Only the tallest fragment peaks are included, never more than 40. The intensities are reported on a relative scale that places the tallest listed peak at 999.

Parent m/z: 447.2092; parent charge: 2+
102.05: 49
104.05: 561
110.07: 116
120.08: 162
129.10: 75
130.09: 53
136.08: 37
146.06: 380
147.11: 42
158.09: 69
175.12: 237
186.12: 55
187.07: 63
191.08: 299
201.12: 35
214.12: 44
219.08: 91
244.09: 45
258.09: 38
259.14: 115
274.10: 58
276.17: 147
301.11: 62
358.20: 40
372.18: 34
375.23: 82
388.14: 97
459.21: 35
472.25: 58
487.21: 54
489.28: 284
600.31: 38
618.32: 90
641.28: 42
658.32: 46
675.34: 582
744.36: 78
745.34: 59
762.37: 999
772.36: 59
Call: MSGENVTR - almost certain
Modified residues: none; Monoisotopic mass: 892.4073 Da; Residues the ladder does not order: none
Peak identities: 762.37 y7, 675.34 y6, 104.05 immonium M, 191.08 a2, 489.28 y4, 175.12 y1, 276.17 y2, 259.14 y2-NH3, 388.14 internal SGEN, 219.08 b2, 618.32 y5, 375.23 y3, 744.36 y7-H2O, 158.09 y1-NH3, 187.07 internal GE, 301.11 internal GEN, 745.34 y7-NH3, 472.25 y4-NH3, 274.10 internal SGE, 186.12 internal NV-CO, 102.05 immonium E, 658.32 y6-NH3, 244.09 internal EN, 214.12 internal NV, 358.20 y3-NH3, 600.31 y5-H2O, 258.09 b3-H2O, 201.12 internal VT

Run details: The fragmentation method was HCD. Sample: chemically synthesised peptides.